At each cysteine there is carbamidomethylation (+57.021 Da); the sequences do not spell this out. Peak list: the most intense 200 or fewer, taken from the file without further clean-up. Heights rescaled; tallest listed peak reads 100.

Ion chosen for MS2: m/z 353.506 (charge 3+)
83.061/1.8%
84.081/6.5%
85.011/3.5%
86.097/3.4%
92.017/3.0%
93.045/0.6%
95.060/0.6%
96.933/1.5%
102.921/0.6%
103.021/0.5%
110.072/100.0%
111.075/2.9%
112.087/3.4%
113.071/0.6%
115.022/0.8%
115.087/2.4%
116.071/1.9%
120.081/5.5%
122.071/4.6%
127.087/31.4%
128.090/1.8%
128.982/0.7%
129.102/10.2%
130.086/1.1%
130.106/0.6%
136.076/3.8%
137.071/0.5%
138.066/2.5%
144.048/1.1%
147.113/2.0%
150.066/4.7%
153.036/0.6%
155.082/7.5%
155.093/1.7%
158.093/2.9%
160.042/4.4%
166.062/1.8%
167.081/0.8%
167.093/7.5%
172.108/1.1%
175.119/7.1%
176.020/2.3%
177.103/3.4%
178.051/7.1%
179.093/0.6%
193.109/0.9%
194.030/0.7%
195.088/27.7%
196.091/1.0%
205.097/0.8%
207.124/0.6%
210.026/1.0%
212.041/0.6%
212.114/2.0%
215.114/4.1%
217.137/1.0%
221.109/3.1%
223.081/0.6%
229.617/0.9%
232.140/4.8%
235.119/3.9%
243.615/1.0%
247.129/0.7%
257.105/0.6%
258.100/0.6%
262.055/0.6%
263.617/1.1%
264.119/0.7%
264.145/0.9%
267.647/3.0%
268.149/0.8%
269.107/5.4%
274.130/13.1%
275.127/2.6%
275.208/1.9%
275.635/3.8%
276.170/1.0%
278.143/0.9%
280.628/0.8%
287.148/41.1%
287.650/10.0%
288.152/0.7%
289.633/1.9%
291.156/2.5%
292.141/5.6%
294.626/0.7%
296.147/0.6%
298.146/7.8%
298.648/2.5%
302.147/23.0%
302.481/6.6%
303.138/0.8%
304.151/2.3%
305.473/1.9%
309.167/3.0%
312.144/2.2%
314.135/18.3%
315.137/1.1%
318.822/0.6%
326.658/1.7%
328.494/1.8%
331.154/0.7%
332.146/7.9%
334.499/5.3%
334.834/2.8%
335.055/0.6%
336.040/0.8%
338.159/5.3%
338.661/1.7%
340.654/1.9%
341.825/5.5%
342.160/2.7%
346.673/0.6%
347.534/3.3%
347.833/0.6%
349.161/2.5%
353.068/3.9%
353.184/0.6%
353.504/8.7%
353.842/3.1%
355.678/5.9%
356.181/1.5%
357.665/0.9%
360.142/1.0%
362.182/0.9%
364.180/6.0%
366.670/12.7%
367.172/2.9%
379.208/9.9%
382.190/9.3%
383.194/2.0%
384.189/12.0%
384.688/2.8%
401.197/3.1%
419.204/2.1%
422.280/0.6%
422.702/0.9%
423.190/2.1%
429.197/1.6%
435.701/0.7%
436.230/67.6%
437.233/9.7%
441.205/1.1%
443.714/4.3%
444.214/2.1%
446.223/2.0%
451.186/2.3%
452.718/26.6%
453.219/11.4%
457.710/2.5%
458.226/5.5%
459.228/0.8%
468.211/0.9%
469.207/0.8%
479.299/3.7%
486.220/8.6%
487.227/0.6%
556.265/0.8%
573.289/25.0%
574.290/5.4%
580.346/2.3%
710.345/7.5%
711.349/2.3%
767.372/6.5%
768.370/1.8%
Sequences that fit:
1) GPHGHHGFGR	0.99
Mods: none | Chemical formula: C46H63N19O11 | Calculated monoisotopic mass: 1057.4954 Da | Intensity explained: 70% | Bonds covered: 9 of 9
Annotation: y1 = 175.119, y2 = 232.140, y3 = 379.208, y4 = 436.230, y5 = 573.289, y5 2+ = 287.148, y6 = 710.345, y6 2+ = 355.678, y7 = 767.372, y7 2+ = 384.189, y8 2+ = 452.718, y8 3+ = 302.147, y9 3+ = 334.499, b2 = 155.082, b3 = 292.141, b4 = 349.161, b5 = 486.220, b5 2+ = 243.615, b6 2+ = 312.144, b7 2+ = 340.654, y1-NH3 = 158.093, y2-NH3 = 215.114, y3-NH3 = 362.182, y4-NH3 = 419.204, y5-NH3 = 556.265, b2-H2O = 137.071, b3-H2O = 274.130, b4-H2O = 331.154, b5-H2O = 468.211, b6-H2O 2+ = 303.138, a2 = 127.087, a3 = 264.145, a5 = 458.226, precursor-NH3 3+ = 347.833, precursor 3+ = 353.504, int. HG-CO = 167.093, int. GF-CO = 177.103, int. HG = 195.088, int. GF = 205.097, int. PH-CO = 207.124, int. PH = 235.119, int. HH-CO = 247.129, int. HH = 275.127, int. HGH = 332.146, int. PHGH = 429.197, int. HGHH = 469.207, immonium H = 110.072, immonium R-NH3 = 112.087, immonium F = 120.081, immonium H isotope = 111.075, a2 isotope = 128.090, int. HG isotope = 196.091, y5 2+ isotope = 287.650, y5 2+ 2nd isotope = 288.152, y8 3+ isotope = 302.481, y9 3+ isotope = 334.834, precursor 3+ isotope = 353.842, y6 2+ isotope = 356.181, y7 2+ isotope = 384.688, y4 isotope = 437.233, y8 2+ isotope = 453.219, a5 isotope = 459.228, b5 isotope = 487.227, y5 isotope = 574.290, y6 isotope = 711.349, y7 isotope = 768.370

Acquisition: The sample is from Drosophila melanogaster. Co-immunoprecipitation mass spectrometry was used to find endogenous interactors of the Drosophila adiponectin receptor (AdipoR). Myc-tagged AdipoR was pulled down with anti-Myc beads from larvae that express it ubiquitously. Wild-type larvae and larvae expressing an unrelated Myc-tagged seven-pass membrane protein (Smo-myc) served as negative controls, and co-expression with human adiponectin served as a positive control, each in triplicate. Conditions of this sample: material: whole larvae lysate; extract: anti-Myc immunoprecipitation. Proteins were proteolysed with trypsin. The mass spectrometer used for acquisition was Q Exactive.